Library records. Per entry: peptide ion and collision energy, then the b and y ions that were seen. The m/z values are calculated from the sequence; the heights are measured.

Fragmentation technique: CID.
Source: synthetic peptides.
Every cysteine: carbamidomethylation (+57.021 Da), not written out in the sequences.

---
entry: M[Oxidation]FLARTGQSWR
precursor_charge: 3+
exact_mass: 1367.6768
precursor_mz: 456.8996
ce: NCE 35
mzs: [175.119, 181.103, 224.619, 288.648, 295.111, 317.159, 318.170, 361.198, 367.683, 368.694, 397.205, 408.195, 445.733, 448.230, 461.234, 479.232, 481.252, 504.750, 537.794, 576.289, 611.328, 633.310, 635.333, 734.358, 736.381, 793.403, 921.461, 961.496, 1008.493, 1074.580]
intensities: [0.03, 0.01, 0.01, 0.01, 0.16, 0.01, 0.02, 0.02, 0.01, 0.02, 0.02, 0.18, 0.21, 0.20, 0.01, 0.02, 0.83, 0.02, 1.00, 0.04, 0.34, 0.03, 0.01, 0.01, 0.01, 0.01, 0.01, 0.01, 0.01, 0.01]
assignment: ["y1", "y2++", "y3++", "y4++", "b2", "y5++", "b5++", "y2", "y6++", "b6++", "b7++", "b3", "y7++", "y3", "b8++", "b4", "y8++", "b9++", "y9++", "y4", "y10++", "y5", "b5", "y6", "b6", "b7", "b8", "y8", "b9", "y9"]

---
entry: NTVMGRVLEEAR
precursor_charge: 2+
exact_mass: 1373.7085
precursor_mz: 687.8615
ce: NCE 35
mzs: [216.098, 246.156, 315.166, 330.168, 358.701, 375.199, 436.245, 446.207, 465.262, 503.228, 504.241, 530.782, 565.287, 580.316, 600.806, 617.325, 630.840, 659.329, 716.394, 758.398, 871.482, 872.495, 929.516, 1000.524, 1060.557, 1129.567, 1159.625, 1200.604, 1260.673]
intensities: [0.05, 0.57, 0.08, 0.01, 0.03, 0.25, 0.03, 0.03, 0.05, 0.02, 0.08, 0.07, 0.03, 0.06, 0.07, 0.13, 0.14, 1.00, 0.16, 0.05, 0.09, 0.06, 0.03, 0.51, 0.01, 0.97, 0.01, 0.15, 0.01]
assignment: ["b2", "y2", "b3", "b6++", "y6++", "y3", "b8++", "b4", "y8++", "b5", "y4", "y9++", "b10++", "y10++", "b11++", "y5", "y11++", "b6", "y6", "b7", "b8", "y7", "y8", "b9", "y9", "b10", "y10", "b11", "y11"]

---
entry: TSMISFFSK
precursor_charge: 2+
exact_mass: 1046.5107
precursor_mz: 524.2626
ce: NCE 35
mzs: [147.113, 189.087, 234.145, 320.127, 381.213, 430.223, 433.212, 473.739, 528.282, 615.314, 667.312, 728.398, 814.380, 859.438, 901.412, 946.470]
intensities: [0.01, 0.19, 0.05, 0.17, 0.07, 0.24, 0.26, 0.02, 0.01, 0.81, 0.02, 0.68, 0.03, 1.00, 0.02, 0.05]
assignment: ["y1", "b2", "y2", "b3", "y3", "y7++", "b4", "y8++", "y4", "y5", "b6", "y6", "b7", "y7", "b8", "y8"]

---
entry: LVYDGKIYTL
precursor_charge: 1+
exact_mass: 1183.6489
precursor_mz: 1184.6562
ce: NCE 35
mzs: [376.223, 396.213, 491.250, 509.297, 548.271, 637.392, 676.366, 694.413, 789.451, 809.440, 952.514, 972.504, 1053.562, 1071.572]
intensities: [0.01, 0.01, 0.06, 0.01, 0.05, 0.01, 0.37, 0.14, 1.00, 0.07, 0.67, 0.18, 0.57, 0.03]
assignment: ["b3", "y3", "b4", "y4", "b5", "y5", "b6", "y6", "b7", "y7", "b8", "y8", "b9", "y9"]

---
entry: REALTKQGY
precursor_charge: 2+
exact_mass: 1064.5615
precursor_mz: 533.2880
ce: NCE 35
mzs: [182.081, 239.103, 248.132, 286.151, 286.164, 350.211, 357.188, 367.161, 414.240, 442.751, 455.237, 470.272, 495.256, 571.320, 596.304, 699.415, 709.388, 780.425, 827.473, 884.495, 909.468]
intensities: [0.08, 0.04, 0.01, 0.03, 0.03, 0.11, 0.03, 0.07, 0.28, 0.30, 0.01, 0.18, 0.09, 0.23, 0.07, 1.00, 0.02, 0.02, 0.04, 0.01, 0.01]
assignment: ["y1", "y2", "y4++", "b2", "b5++", "b6++", "b3", "y3", "b7++", "b8++", "y8++", "b4", "y4", "b5", "y5", "b6", "y6", "y7", "b7", "b8", "y8"]

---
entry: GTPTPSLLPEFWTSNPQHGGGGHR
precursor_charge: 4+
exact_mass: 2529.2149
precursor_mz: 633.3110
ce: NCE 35
mzs: [185.103, 226.446, 242.125, 256.129, 269.132, 301.483, 312.178, 339.165, 339.497, 357.177, 368.508, 369.199, 402.190, 403.194, 426.221, 451.721, 454.230, 464.217, 483.242, 508.742, 513.240, 540.264, 541.262, 552.258, 588.605, 602.782, 626.299, 654.346, 677.323, 695.822, 759.038, 767.430, 769.356, 786.042, 805.381, 825.072, 833.877, 864.483, 882.404, 902.434, 993.525, 995.488, 1087.530, 1103.509, 1110.029, 1140.594, 1178.559, 1326.673, 1390.636, 1427.721]
intensities: [0.01, 0.01, 0.01, 0.01, 0.01, 0.01, 0.02, 0.03, 0.03, 0.04, 0.01, 0.01, 0.02, 0.03, 0.01, 0.18, 0.01, 0.11, 0.03, 0.10, 0.07, 0.03, 0.02, 0.27, 0.91, 0.42, 1.00, 0.28, 0.02, 0.31, 0.02, 0.11, 0.10, 0.13, 0.01, 0.02, 0.06, 0.01, 0.13, 0.02, 0.02, 0.01, 0.02, 0.01, 0.01, 0.01, 0.01, 0.01, 0.01, 0.01]
assignment: ["y3++", "y7+++", "y5++", "b3", "y8+++", "y9+++", "y2", "y7++", "y10+++", "b4", "y11+++", "y3", "y12+++", "y8++", "y4", "y9++", "b5", "y13+++", "y5", "y10++", "y14+++", "y6", "b6", "y11++", "y16+++", "y12++", "y17+++", "b7", "y7", "y13++", "y21+++", "b8", "y14++", "b23+++", "y8", "y23+++", "y15++", "b9", "y16++", "y9", "b10", "y18++", "y20++", "y11", "b22++", "b11", "b23++", "b12", "y13", "b13"]

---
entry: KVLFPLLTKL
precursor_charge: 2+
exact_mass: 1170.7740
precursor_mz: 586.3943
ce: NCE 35
mzs: [228.171, 260.197, 293.192, 294.210, 341.255, 361.245, 406.276, 416.271, 456.799, 474.329, 488.323, 522.347, 587.413, 684.465, 698.460, 811.544, 831.534, 912.592, 944.618, 1040.687, 1043.686]
intensities: [0.10, 0.19, 0.01, 0.01, 0.25, 0.20, 0.02, 0.04, 0.06, 0.14, 0.68, 0.08, 0.01, 0.92, 0.17, 0.59, 0.51, 0.80, 1.00, 0.16, 0.71]
assignment: ["b2", "y2", "b5++", "y5++", "b3", "y3", "b7++", "y7++", "b8++", "y4", "b4", "y9++", "y5", "y6", "b6", "b7", "y7", "b8", "y8", "b9", "y9"]

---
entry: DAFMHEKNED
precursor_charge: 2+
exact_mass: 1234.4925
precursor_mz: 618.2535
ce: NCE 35
mzs: [187.071, 263.087, 301.623, 334.140, 377.130, 386.167, 430.192, 451.687, 465.180, 487.213, 505.225, 525.221, 551.735, 560.740, 602.239, 634.268, 731.282, 771.327, 859.377, 902.367, 973.420, 1049.436, 1102.462, 1120.473]
intensities: [0.03, 0.02, 0.01, 0.27, 0.08, 0.12, 0.03, 0.14, 0.05, 0.12, 0.17, 0.52, 1.00, 0.68, 0.20, 0.21, 0.24, 0.61, 0.24, 0.25, 0.06, 0.05, 0.01, 0.01]
assignment: ["b2", "y2", "b5++", "b3", "y3", "y6++", "b7++", "y7++", "b4", "b8++", "y4", "y8++", "b9++", "y9++", "b5", "y5", "b6", "y6", "b7", "y7", "b8", "y8", "b9", "y9"]